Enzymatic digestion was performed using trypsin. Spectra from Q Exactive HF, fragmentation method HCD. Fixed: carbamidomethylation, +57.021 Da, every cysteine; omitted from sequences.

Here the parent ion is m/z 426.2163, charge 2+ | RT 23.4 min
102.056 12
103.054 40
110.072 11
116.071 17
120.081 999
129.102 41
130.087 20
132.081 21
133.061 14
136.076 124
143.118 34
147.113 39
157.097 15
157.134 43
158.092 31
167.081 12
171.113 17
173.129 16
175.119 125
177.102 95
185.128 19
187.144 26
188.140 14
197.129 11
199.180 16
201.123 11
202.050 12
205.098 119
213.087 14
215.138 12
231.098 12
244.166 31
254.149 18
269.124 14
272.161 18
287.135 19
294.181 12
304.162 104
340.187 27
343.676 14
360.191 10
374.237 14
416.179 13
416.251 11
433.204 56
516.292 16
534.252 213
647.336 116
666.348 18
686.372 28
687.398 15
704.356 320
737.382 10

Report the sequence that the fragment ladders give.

At charge 2+, a precursor m/z of 426.2163 gives a neutral mass of 850.418 Da.

y ladder as read from the C-terminus, with water plus a proton (19.018) as the base:
y1 175.119: +156.101 = R
y2 304.162: +129.043 = E
y3 433.204: +129.042 = E
y4 534.252: +101.048 = T
y5 647.336: +113.084 = L/I
y6 704.356: +57.020 = G
From the final y ion to the full peptide (MH+): 147.07 = F

The matching peptide is FGLTEER; 850.418 Da is its calculated mass. The ladders do not distinguish L from I.

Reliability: 99%
Assigned peaks:
m/z 102.056: Imm-E
m/z 120.081: Imm-F
m/z 143.118: int GL-CO
m/z 158.092: y1-NH3
m/z 171.113: int GL
m/z 175.119: y1
m/z 177.102: a2
m/z 187.144: int LT-CO
m/z 197.129: int LT-H2O
m/z 205.098: b2
m/z 213.087: int TE-H2O
m/z 215.138: int LT
m/z 231.098: int TE
m/z 254.149: int GLT-H2O
m/z 272.161: int GLT
m/z 287.135: y2-NH3
m/z 304.162: y2
m/z 343.676: y6-H2O++
m/z 416.179: y3-NH3
m/z 433.204: y3
m/z 534.252: y4
m/z 647.336: y5
m/z 704.356: y6